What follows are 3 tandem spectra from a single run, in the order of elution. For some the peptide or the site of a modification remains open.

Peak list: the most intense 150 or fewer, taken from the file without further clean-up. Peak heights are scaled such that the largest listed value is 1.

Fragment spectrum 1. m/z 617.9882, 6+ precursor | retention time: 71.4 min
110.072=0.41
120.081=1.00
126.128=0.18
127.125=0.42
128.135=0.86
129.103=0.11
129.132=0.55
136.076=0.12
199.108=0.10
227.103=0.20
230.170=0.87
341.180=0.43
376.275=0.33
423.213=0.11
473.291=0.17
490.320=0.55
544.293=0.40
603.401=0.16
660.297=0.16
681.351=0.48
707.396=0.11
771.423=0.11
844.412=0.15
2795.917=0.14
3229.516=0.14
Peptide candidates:
* [TMT6plex]-DAQHYYNSEAFGVDFSK[TMT6plex]PEIAAAEINK[TMT6plex] as its M+1 isotope: 0.85
Cleavages seen: 6 of 26; Stretches of unproven order: D1-Q3, Y6-E24
Annotated peaks: 110.07 is imm. H | 120.08 is imm. F | 126.13 is tag reporter | 127.13 is tag reporter | 128.14 is tag reporter | 129.13 is tag reporter | 136.08 is imm. Y | 199.11 is PE-CO internal | 227.10 is PE internal | 230.17 is tag ion | 341.18 is b4²⁺ | 376.28 is y1 | 473.29 is y2-NH3 | 490.32 is y2 | 544.29 is b3 | 603.40 is y3 | 660.30 is b9-H2O²⁺ | 681.35 is b4 | 707.40 is DFSK[TMT6plex] internal | 844.41 is b5

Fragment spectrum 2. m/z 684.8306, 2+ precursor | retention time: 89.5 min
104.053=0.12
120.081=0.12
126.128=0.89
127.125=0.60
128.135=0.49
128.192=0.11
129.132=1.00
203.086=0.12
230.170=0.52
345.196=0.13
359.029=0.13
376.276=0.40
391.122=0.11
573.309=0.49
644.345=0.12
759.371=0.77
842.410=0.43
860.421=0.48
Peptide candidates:
* [TMT6plex]-DLDADTVM[Oxidation]ML: 0.55
* [TMT6plex]-DLDADTVMM[Oxidation]L: 0.45
Annotated peaks, taking the likeliest candidate: 104.05 is imm. M | 126.13 is tag reporter | 127.13 is tag reporter | 128.14 is tag reporter | 129.13 is tag reporter | 230.17 is tag ion | 345.20 is b1 | 573.31 is b3 | 644.35 is b4 | 759.37 is b5 | 842.41 is b6-H2O | 860.42 is b6

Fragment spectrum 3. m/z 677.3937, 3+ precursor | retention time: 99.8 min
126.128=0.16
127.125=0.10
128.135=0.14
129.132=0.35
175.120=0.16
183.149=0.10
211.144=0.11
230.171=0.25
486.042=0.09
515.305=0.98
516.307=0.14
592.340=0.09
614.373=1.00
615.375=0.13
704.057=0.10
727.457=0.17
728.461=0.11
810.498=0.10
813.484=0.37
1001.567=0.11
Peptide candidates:
* [TMT6plex]-GVEVLTSISTPLLLSDR as its M+1 isotope: 0.90
Cleavages seen: 6 of 16; Source protein: T-complex protein 1 subunit delta (cct4, Q6PH46); Stretches of unproven order: G1-E3, T6-I8, S9-T10, P11-D16
Annotated peaks: 126.13 is tag reporter | 127.13 is tag reporter | 128.14 is tag reporter | 129.13 is tag reporter | 175.12 is y1 | 183.15 is PL-CO internal | 211.14 is PL internal | 230.17 is tag ion | 515.31 is b3 | 516.31 is b3+i | 592.34 is y11-H2O²⁺ | 614.37 is b4 | 615.38 is b4+i | 727.46 is b5 | 728.46 is b5+i | 810.50 is b6-H2O | 813.48 is y7 | 1001.57 is y9

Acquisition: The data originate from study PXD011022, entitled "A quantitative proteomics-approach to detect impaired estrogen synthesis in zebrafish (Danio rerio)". Sample: Danio rerio. The sample: material: testis; time: 21 days exposure. Proteins were proteolysed with trypsin. The data come from Q Exactive.